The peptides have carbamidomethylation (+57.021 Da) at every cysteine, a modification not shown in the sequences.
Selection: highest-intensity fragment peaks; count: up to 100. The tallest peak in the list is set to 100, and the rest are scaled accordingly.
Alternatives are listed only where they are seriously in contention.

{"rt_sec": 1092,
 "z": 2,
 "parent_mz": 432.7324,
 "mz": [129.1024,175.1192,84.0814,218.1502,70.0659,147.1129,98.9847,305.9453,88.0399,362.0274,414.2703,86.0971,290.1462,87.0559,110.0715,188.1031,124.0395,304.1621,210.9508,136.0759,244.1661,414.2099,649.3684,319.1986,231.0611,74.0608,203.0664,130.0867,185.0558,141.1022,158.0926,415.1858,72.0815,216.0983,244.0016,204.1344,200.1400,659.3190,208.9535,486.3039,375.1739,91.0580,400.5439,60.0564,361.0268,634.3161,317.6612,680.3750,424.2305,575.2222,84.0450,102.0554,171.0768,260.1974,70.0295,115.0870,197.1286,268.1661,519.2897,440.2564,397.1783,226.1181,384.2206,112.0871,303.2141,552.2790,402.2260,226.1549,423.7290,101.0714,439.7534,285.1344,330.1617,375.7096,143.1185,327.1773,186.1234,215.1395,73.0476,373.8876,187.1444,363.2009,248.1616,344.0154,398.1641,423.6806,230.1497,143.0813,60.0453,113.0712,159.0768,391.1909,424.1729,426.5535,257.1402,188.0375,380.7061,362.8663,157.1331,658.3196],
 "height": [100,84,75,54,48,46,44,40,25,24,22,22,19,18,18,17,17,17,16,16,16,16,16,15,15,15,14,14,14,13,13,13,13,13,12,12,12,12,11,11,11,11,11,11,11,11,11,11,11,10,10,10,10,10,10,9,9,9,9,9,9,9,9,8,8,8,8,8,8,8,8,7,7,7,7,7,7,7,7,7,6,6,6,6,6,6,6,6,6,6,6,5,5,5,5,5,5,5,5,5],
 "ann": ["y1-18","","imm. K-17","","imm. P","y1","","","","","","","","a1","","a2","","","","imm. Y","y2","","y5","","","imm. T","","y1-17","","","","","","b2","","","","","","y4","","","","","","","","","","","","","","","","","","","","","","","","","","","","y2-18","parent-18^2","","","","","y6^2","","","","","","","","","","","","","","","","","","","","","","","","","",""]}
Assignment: NTYNKPK (very likely)
Calculated monoisotopic mass: 863.4501 Da
Precursor error: +0.2 ppm
Matched intensity: 29%
Bond coverage: 5 of 6
Source protein: Inner nuclear membrane protein Man1 (LEMD3, Q9Y2U8)
Residues the ladder does not order: N4-K5

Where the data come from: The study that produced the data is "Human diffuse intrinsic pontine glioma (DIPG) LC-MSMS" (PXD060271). Sampled organism(s): Homo sapiens. Proteins were subjected to digestion with trypsin. The instrument in this experiment was Q Exactive HF; ions were fragmented by HCD.